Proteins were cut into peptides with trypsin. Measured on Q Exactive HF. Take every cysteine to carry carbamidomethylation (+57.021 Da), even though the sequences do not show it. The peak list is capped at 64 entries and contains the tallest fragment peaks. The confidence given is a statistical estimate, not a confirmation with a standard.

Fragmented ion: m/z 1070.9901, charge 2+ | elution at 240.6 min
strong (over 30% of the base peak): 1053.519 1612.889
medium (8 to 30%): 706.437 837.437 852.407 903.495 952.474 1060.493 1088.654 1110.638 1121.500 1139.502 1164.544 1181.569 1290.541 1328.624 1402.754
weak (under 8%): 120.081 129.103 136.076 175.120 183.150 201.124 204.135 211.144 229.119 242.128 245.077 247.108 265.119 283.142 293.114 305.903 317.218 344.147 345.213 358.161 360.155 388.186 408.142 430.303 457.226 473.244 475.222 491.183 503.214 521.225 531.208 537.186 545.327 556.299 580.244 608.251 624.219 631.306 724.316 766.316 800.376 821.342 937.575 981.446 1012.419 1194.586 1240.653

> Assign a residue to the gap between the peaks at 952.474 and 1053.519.
The gap equals 101.045 and corresponds to threonine (T), which has a residue mass of 101.048.

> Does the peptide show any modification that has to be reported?
No modifications to list.

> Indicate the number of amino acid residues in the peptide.
17 residues long.

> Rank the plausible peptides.
EYLDEYFQTDYEDIIGK
ID confidence: 99%
Runners-up: none in contention

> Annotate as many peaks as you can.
{"204.135": "y2", "317.218": "y3", "430.303": "y4", "545.327": "y5", "837.437": "y7", "952.474": "y8", "1053.519": "y9", "1181.569": "y10", "1328.624": "y11", "293.114": "b2", "521.225": "b4", "129.103": "y1-H2O", "1164.544": "y10-NH3", "388.186": "b3-H2O", "503.214": "b4-H2O", "265.119": "a2", "358.161": "internal-LDE", "408.142": "internal-DEY", "120.081": "immonium F", "136.076": "immonium Y"}